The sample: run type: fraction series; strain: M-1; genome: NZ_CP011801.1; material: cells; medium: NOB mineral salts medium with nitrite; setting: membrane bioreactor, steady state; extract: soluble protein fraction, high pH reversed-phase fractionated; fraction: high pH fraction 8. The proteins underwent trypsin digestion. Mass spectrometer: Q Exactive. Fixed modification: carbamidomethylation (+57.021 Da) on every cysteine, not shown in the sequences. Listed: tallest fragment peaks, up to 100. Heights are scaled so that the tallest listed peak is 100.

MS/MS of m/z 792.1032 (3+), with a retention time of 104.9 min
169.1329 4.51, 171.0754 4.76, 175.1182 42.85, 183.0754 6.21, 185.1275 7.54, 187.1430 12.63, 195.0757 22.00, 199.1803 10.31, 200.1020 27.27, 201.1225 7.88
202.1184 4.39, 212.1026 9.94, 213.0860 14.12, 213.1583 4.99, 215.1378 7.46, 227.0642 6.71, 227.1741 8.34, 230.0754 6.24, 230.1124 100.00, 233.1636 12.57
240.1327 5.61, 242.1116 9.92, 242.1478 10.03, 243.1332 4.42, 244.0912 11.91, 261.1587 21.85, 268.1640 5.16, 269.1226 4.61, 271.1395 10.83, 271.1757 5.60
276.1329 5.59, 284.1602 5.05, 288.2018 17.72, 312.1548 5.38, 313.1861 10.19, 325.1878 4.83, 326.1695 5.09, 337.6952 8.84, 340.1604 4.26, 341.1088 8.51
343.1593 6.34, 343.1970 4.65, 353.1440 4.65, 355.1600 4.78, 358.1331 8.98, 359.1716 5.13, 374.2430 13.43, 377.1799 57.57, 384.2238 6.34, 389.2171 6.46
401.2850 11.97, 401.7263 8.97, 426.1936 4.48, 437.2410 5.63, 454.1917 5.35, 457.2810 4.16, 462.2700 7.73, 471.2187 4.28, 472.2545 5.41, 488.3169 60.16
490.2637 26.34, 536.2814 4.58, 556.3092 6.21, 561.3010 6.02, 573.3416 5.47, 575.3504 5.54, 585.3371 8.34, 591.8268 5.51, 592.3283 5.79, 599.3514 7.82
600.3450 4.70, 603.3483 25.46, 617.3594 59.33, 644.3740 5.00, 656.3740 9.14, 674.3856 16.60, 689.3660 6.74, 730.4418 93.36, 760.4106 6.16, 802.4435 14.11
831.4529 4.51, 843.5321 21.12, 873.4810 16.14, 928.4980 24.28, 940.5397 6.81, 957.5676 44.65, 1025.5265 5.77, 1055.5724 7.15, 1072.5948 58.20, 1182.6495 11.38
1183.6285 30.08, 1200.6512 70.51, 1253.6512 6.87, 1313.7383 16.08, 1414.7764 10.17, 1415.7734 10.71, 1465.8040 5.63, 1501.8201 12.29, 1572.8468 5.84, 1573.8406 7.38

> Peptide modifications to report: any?
No reportable modification.

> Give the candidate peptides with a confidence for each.
TQFLLAQASTIQDNLLESLLR, probability 0.99

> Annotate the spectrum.
175.1182 y1, 185.1275 int. LA, 187.1430 int. TI-28, 199.1803 int. LL-28, 200.1020 int. AQ, 201.1225 int. SL, 202.1184 a2, 212.1026 b2-18, 213.0860 b2-17, 215.1378 int. TI, 227.1741 int. LL, 230.0754 int. DN, 230.1124 b2, 233.1636 int. FL-28, 242.1478 int. IQ, 243.1332 int. LE, 244.0912 int. QD, 261.1587 int. FL, 271.1395 int. AQA, 271.1757 y2-17, 276.1329 int. QF, 288.2018 y2, 313.1861 int. LAQ, 325.1878 int. TIQ-18, 343.1593 int. DNL, 343.1970 int. TIQ, 358.1331 int. QDN, 359.1716 b3-18, 374.2430 int. FLL, 377.1799 b3, 384.2238 int. LAQA, 389.2171 int. QFL, 401.2850 y3, 462.2700 a4, 471.2187 int. IQDN, 472.2545 b4-18, 488.3169 y4, 490.2637 b4, 575.3504 a5, 585.3371 b5-18, 591.8268 y10-18^2+, 592.3283 y10-18^2+ M+1, 599.3514 y5-18, 603.3483 b5, 617.3594 y5, 656.3740 b6-18, 674.3856 b6, 730.4418 y6, 802.4435 b7, 843.5321 y7, 873.4810 b8, 940.5397 y8-17, 957.5676 y8, 1055.5724 y9-17, 1072.5948 y9, 1182.6495 y10-18, 1183.6285 y10-17, 1200.6512 y10, 1313.7383 y11, 1414.7764 y12, 1415.7734 y12 M+1, 1501.8201 y13, 1572.8468 y14, 1573.8406 y14 M+1

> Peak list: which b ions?
b2, b3, b4, b5, b6, b7 and b8.

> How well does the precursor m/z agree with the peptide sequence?
Since the calculated m/z is 792.1041, the error works out to -1.1 ppm.

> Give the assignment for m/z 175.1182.
The ion at m/z 175.1182 is y1, corresponding to the last residue (R), charge 1+.